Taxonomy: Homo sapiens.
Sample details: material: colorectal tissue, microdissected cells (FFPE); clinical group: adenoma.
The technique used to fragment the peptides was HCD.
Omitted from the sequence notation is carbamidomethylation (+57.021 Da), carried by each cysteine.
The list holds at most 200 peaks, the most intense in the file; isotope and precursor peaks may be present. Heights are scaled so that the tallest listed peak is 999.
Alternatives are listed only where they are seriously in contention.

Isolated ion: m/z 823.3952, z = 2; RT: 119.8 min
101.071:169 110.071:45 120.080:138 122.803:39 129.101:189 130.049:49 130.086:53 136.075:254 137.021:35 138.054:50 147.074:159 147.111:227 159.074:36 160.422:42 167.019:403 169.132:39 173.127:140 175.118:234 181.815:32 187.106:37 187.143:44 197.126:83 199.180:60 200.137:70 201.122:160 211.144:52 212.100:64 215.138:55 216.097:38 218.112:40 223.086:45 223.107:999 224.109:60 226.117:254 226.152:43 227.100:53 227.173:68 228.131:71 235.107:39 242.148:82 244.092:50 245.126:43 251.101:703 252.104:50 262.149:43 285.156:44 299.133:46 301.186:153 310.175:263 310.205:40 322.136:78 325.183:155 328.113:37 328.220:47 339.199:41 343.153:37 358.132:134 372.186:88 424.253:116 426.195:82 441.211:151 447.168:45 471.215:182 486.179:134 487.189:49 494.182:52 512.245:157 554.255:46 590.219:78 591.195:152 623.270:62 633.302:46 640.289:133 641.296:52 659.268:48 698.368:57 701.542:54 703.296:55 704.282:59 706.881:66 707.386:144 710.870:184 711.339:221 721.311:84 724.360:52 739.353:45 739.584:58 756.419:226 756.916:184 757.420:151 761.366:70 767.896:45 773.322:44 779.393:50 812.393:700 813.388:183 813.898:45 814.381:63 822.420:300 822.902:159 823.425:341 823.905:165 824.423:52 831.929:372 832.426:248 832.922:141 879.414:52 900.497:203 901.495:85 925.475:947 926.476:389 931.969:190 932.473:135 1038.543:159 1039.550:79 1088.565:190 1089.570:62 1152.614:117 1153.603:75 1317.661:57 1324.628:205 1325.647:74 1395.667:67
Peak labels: y1 +K 147.11; y2 +Y 310.18; y3 +M 441.21; y4 +A 512.25; y6 +AQ 711.34; y7 +T 812.39; y8 +I 925.48; y9 +I 1038.54; y10 +N 1152.61; y12 +GD 1324.63; y13 +A 1395.67; b2 +SY 251.10; b3 +A 322.14; b5 +GD 494.18; b7 +NI 721.31; y1-H2O 129.10; y1-NH3 130.09; y5-NH3 623.27; b6-H2O 590.22; b6-NH3 591.20; b7-H2O 703.30; b7-NH3 704.28; a2 223.11; precursor-H2O²⁺ 814.38; IT-CO internal 187.14; IT-H2O internal 197.13; II-CO internal 199.18; NI-CO internal 200.14; IT internal 215.14; II internal 227.17; NI internal 228.13; YA internal 235.11; AGD internal 244.09; IIT internal 328.22; AGDN internal 358.13; TAQA internal 372.19; immonium Q 101.07; immonium Y 136.08; a2+i 224.11; b2+i 252.10; y8+i 926.48; y9+i 1039.55
Hits:
- SYAGDNIITAQAMYK - 0.99
Formula: C72H112N18O24S; Calculated monoisotopic mass: 1644.7818 Da; Precursor error: -3.6 ppm; Explained intensity: 48%; Bonds covered: 11 of 14; Organism: Homo sapiens; Order taken from the database: S1-Y2, G4-D5, A10-Q11